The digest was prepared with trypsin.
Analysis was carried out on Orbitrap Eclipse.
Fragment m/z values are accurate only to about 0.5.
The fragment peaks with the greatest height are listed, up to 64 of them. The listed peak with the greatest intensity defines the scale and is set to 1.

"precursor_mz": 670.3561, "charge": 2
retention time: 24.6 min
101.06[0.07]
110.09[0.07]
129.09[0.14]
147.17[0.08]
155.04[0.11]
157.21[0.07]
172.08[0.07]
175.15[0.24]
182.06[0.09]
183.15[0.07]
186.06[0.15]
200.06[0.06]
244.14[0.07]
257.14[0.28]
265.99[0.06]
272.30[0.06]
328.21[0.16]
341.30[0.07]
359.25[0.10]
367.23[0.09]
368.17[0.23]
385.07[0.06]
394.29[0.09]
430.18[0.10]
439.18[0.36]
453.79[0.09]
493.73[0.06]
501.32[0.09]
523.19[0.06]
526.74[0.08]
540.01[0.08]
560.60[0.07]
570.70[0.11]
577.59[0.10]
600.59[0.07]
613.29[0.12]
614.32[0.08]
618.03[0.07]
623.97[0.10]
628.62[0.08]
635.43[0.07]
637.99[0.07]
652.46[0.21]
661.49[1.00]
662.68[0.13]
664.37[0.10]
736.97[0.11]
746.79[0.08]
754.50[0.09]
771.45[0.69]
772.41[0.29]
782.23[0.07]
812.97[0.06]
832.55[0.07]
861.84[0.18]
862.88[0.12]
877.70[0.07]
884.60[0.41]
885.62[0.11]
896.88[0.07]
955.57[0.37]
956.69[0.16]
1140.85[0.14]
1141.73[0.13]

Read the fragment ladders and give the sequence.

The precursor is at m/z 670.3561, its charge is 2+, and its neutral mass is 1338.698 Da.

y-ion ladder, read starting at the C-terminus, from H2O plus a proton (19.018):
y1 175.15: +156.13 = R
y2 272.30: +97.15 = P
y3 359.25: +86.95 = S
y4 430.18: +70.93 = A
y5 501.32: +71.14 = A
y? 771.45: +270.13 = a gap that fits N + R (order open)
y? 884.60: +113.15 = L/I
y? 955.57: +70.97 = A
The last y ion falls 384.13 short of MH+, which corresponds to a gap (residues unknown)

b series, read from the N-terminus, beginning at a proton (1.007):
b2 200.06: +199.05 = a gap that fits A + K/Q (order open)
b3 257.14: +57.08 = G
b4 385.07: +127.93 = K/Q

What the steps support is [199.05 Da]G(K/Q)AL[270.13 Da]AASPR; they leave the rest open. Read L as L or I.

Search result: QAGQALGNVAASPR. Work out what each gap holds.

199.05: QA, 199.096 by calculation
270.13: GNV, 270.133 by calculation
Peptide mass: 1338.700 Da (calculated).

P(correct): 99%
Annotation: a1 (101.06); y1-18 (157.21); a2 (172.08); y1 (175.15); b2-18 (182.06); b2 (200.06); b3 (257.14); y2 (272.30); y3-18 (341.30); y3 (359.25); b4-18 (367.23); b4-17 (368.17); b4 (385.07); y4 (430.18); b5-17 (439.18); y5 (501.32); prec-18^2+ (661.49); y8-17 (754.50); y8 (771.45); y8 13C (772.41); y9 (884.60); y9 13C (885.62); y10 (955.57); y10 13C (956.69)